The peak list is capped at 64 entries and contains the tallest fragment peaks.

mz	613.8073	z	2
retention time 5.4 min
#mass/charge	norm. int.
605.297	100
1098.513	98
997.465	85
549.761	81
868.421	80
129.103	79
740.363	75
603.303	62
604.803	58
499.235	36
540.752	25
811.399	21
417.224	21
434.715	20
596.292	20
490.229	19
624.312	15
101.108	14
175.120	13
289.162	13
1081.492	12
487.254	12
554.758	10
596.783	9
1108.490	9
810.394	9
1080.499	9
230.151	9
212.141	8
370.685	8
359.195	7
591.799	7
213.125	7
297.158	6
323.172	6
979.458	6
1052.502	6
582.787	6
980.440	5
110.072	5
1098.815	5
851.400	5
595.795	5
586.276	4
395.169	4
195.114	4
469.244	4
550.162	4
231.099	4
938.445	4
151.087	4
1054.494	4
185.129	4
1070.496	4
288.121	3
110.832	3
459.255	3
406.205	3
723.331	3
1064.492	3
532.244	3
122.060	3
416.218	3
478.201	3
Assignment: KTEGAHWQNR
Estimated confidence: very high, 99%
Precursor mass error: +3.9 ppm; Intensity explained: 83%; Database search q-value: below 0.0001; Protein match: Pyruvate kinase (DEACI_2592, A0A8S0WZE6); Protein's organism: Acididesulfobacillus acetoxydans
Peaks accounted for: 175.120 y1 | 289.162 y2 | 417.224 y3 | 603.303 y4 | 740.363 y5 | 370.685 y5^2+ | 811.399 y6 | 406.205 y6^2+ | 868.421 y7 | 434.715 y7^2+ | 997.465 y8 | 499.235 y8^2+ | 1098.513 y9 | 549.761 y9^2+ | 230.151 b2 | 359.195 b3 | 416.218 b4 | 487.254 b5 | 624.312 b6 | 810.394 b7 | 938.445 b8 | 1052.502 b9 | 586.276 y4-17 | 723.331 y5-17 | 851.400 y7-17 | 979.458 y8-18 | 980.440 y8-17 | 490.229 y8-18^2+ | 1080.499 y9-18 | 1081.492 y9-17 | 540.752 y9-18^2+ | 212.141 b2-18 | 213.125 b2-17 | 469.244 b5-18 | 101.108 a1 | 459.255 a5 | 604.803 precursor-18^2+ | 605.297 precursor-17^2+ | 231.099 int. TE | 288.121 int. TEG | 395.169 int. EGAH | 110.072 imm H

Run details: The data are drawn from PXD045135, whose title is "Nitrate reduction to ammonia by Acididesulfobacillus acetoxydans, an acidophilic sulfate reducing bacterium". Source species: Acididesulfobacillus acetoxydans. The sample: strain: DSM 29876; material: cells; medium: anoxic basal medium with glycerol and yeast extract; time: mid-exponential phase; treatment: sulfate as electron acceptor (20 mM sulfate). The proteins had been digested by trypsin. The measurements used Orbitrap Exploris 480 as the mass spectrometer and HCD for fragmentation.